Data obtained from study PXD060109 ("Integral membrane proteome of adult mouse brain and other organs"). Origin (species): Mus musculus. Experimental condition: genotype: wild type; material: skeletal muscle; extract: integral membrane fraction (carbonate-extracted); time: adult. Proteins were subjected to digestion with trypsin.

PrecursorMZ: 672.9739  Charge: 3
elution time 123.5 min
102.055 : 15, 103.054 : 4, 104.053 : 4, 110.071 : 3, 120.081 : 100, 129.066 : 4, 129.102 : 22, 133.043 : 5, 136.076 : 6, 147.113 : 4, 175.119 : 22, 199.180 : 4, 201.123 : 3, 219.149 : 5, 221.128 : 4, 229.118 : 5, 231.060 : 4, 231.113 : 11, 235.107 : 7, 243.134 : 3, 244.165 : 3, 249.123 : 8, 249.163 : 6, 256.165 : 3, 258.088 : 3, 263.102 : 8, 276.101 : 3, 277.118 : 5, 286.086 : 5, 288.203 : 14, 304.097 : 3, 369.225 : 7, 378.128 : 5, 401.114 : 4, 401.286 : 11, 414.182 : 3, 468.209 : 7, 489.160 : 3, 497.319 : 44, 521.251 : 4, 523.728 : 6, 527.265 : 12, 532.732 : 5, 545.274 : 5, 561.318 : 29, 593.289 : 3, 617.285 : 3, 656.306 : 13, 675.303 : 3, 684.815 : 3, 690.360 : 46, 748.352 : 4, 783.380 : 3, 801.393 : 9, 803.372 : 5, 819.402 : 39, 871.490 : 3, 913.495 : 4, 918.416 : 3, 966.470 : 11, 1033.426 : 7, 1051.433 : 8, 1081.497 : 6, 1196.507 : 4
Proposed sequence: EC[+71.0371]KIEFDDFEEC[+57.0215]LLR (0.75)
Precursor neutral mass: 2015.900 Da
Matched peaks:
102.06,a1
120.08,imm(F)
133.04,imm(C(cam))
175.12,y1
231.06,DD internal
235.11,FD-CO internal
243.13,IE internal
249.12,EF-CO internal
263.10,FD internal
276.10,a2
277.12,EF internal
286.09,b2-H2O
288.20,y2
304.10,b2
378.13,FDD internal
401.29,y3
414.18,b3-H2O
527.27,b4-H2O
545.27,b4
561.32,y4
656.31,b5-H2O
690.36,y5
801.39,y6-H2O
803.37,b6-H2O
819.40,y6
966.47,y7
1033.43,b8-H2O
1051.43,b8
1081.50,y8